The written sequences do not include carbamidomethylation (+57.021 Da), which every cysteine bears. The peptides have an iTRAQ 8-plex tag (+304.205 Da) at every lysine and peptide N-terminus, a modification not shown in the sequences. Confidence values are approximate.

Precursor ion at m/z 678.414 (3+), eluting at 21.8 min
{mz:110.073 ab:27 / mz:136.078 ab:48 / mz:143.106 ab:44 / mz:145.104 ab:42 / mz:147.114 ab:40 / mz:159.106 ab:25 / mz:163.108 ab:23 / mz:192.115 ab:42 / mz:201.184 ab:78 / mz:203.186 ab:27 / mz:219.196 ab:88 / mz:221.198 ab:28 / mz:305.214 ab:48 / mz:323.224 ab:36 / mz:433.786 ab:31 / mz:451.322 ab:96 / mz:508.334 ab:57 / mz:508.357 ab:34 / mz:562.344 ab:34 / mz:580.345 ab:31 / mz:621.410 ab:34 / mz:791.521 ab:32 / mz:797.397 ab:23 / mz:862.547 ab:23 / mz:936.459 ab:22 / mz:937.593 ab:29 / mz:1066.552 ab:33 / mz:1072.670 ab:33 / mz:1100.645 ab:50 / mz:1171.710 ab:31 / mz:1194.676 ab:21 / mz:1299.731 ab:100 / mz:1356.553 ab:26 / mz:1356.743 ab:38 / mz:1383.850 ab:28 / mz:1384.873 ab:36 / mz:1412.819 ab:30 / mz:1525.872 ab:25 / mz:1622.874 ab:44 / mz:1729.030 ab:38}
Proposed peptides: {"KEAYAAGLLGK": "near certain"}
Formula: C72[13C]21H157N22[15N]3O24
Explained intensity: 36%
Backbone bonds with an ion: 9 of 10
Source protein: NADH dehydrogenase [ubiquinone] flavoprotein 1, mitochondrial (DS421_19g659390, A0A6B9VDM5)
Position in protein: 194-204
Taxon: Arachis hypogaea
Labelled peaks: 136.078 is Imm-Y; 433.786 is b2^2; 451.322 is y1; 508.334 is y2; 621.410 is y3; 791.521 is y5; 862.547 is y6; 937.593 is b3; 1100.645 is b4; 1171.710 is b5; 1299.731 is b7; 1412.819 is b8

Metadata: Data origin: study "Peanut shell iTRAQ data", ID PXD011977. Species: Arachis hypogaea. Experimental condition: run type: fraction series; material: shell; extract: high-pH reversed-phase peptide fraction; itraq channels: mixed treatment conditions. Cleavage enzyme: trypsin. The mass spectrometer used for acquisition was TripleTOF 5600.